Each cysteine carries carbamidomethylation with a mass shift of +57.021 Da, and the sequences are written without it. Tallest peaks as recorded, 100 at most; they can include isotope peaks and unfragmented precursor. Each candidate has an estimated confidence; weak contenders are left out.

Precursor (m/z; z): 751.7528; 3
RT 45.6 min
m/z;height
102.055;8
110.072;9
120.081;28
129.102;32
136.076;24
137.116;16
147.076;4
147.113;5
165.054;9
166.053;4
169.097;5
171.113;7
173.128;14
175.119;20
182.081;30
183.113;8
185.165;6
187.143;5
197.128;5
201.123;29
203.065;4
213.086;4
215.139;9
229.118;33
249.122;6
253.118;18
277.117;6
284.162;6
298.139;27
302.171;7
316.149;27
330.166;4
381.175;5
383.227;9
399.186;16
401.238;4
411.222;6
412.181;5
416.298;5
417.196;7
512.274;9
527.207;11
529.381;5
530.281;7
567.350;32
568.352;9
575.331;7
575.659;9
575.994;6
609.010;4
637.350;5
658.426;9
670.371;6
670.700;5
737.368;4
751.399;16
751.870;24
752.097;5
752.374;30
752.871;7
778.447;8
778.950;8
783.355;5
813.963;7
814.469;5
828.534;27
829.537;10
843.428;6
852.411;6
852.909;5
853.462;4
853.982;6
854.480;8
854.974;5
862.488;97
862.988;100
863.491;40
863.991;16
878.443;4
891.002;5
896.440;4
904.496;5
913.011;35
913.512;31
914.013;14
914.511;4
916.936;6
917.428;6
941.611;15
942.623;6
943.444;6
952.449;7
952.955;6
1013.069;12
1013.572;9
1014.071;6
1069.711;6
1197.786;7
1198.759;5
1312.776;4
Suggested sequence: LDSLTPANEDQKIGIEIIKR
Assignment confidence: firm
Modifications: none; Chemical formula: C98H169N27O33; Error: -0.5 ppm; Share of listed intensity explained: 59%; Cleavages seen: 14 of 19; Protein's organism: Homo sapiens; Precursor neutral mass: 2252.237 Da
Fragment matches:
imm(E): 102.055
internal-PA: 169.097
internal-IG: 171.113
y1+: 175.119
internal-LT-CO: 187.143
internal-LT-H2O: 197.128
a2+: 201.123
internal-DS: 203.065
internal-LT: 215.139
b2+: 229.118
internal-SLT-H2O: 284.162
b3-H2O+: 298.139
internal-SLT: 302.171
b3+: 316.149
internal-LTPA: 383.227
b4-H2O+: 411.222
internal-PANE: 412.181
y3+: 416.298
internal-DSLT: 417.196
b5-H2O+: 512.274
internal-PANED: 527.207
y4+: 529.381
b5+: 530.281
y5+: 658.426
y13++: 778.447
y13++ isotope: 778.950
y14++: 813.963
y14++ isotope: 814.469
y7+: 828.534
y7+ isotope: 829.537
y15-NH3++: 853.982
y15-NH3++ isotope: 854.480
y15++: 862.488
y15++ isotope: 862.988
y15++ 2nd isotope: 863.491
y15++ 3rd isotope: 863.991
y16-NH3++: 904.496
y16++: 913.011
y16++ isotope: 913.512
y16++ 2nd isotope: 914.013
y16++ 3rd isotope: 914.511
y8+: 941.611
y8+ isotope: 942.623
y18++: 1013.069
y18++ isotope: 1013.572
y18++ 2nd isotope: 1014.071
y9+: 1069.711
y11+: 1312.776

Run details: The sample analysed here came from Homo sapiens. Experimental condition: material: cell lysate; method: SILAC, Q Exactive; silac pair: MCF-10A vs MCF-7. Fragmented by HCD.